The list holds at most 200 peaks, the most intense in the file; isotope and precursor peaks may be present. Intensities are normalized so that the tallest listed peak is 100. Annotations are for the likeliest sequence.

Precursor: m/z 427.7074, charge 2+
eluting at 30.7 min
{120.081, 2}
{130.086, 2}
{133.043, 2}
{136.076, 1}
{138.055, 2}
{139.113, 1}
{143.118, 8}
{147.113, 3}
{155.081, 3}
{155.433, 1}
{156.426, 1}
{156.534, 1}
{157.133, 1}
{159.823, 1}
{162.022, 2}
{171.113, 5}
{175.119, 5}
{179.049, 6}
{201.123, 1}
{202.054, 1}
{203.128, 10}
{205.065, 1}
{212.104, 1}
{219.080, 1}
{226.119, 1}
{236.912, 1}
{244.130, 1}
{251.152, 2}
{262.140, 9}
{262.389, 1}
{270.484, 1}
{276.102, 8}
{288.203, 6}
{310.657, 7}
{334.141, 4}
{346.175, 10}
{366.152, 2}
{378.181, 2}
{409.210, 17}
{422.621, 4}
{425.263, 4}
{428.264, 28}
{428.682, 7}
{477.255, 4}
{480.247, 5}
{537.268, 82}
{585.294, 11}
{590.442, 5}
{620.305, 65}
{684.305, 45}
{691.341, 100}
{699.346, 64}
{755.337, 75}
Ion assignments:
  691.341 y7-CH4SO
  537.268 y5
  755.337 y7
  620.305 y6-CH4SO
  684.305 y6
  409.210 y3
  262.140 y2
  143.118 a2
  276.102 internal AM(ox)G
  171.113 b2
  480.247 y4
  334.141 y6-NH3^2
  147.113 y1
  130.086 y1-NH3
  120.081 immonium F
  219.080 internal AM(ox)
  244.130 y2-H2O
  205.065 internal M(ox)G
Best hit: VAM(ox)GAFDK, probability 99%
Mods: oxidation on M3
Elemental formula: C37H59N9O12S
Intensity explained: 68%
Bonds covered: 7 of 7
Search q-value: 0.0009
Precursor neutral mass: 853.400 Da
Order taken from the database: none

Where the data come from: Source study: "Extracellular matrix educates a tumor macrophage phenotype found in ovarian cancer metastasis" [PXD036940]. The sample was obtained from Homo sapiens. Recorded for this sample: clinical group: ovarian cancer metastasis; extract: ECM enrichment, urea solubilization, trypsin digest. Proteolysis was carried out with trypsin. Spectra from Q Exactive.